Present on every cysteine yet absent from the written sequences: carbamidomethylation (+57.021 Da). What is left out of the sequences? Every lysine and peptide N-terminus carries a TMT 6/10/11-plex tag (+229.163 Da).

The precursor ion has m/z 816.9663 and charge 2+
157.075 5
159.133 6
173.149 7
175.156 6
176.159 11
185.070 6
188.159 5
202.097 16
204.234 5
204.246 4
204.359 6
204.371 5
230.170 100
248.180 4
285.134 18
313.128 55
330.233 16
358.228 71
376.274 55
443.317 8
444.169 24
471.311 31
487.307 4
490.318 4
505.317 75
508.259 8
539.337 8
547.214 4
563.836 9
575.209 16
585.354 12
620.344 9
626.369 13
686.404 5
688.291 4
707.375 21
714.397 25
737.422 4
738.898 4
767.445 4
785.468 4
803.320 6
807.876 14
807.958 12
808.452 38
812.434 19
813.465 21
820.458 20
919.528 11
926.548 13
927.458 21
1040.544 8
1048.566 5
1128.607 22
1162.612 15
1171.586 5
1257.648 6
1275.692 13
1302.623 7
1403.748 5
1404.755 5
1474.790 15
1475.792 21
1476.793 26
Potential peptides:
  QINEVLSDEK - 99%
Formula: C65[13C]8H123N15[15N]2O24; Calculated mass: 1631.9136 Da; Error: +2.7 ppm; Matched intensity: 60%; Bonds covered: 9 of 9; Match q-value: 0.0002; Protein: Pyruvate:ferredoxin oxidoreductase (nifJ, A0ABX6NC80); Precursor neutral mass: 1631.918 Da; Residues the ladder does not order: none
Matched peaks: intact tag at 230.170, a1 at 330.233, b1 at 358.228, y1 at 376.274, a2 at 443.317, b2 at 471.311, y2-H2O at 487.307, y2 at 505.317, b3 at 585.354, y3 at 620.344, a4 at 686.404, y4 at 707.375, b4 at 714.397, a5 at 785.468, precursor-H2O++ at 807.958, precursor-NH3++ at 808.452, b5 at 813.465, y5 at 820.458, y6 at 919.528, b6 at 926.548, y7 at 1048.566, b8 at 1128.607, y8 at 1162.612, b9 at 1257.648, y9 at 1275.692

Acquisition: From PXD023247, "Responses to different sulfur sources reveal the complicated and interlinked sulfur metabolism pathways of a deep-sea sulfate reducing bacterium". Sample organism: Oceanidesulfovibrio marinus. Recorded for this sample: run type: fraction series; strain: CS1; material: cells. Protease for the digest: trypsin. MS/MS on Q Exactive Plus, fragmentation by HCD.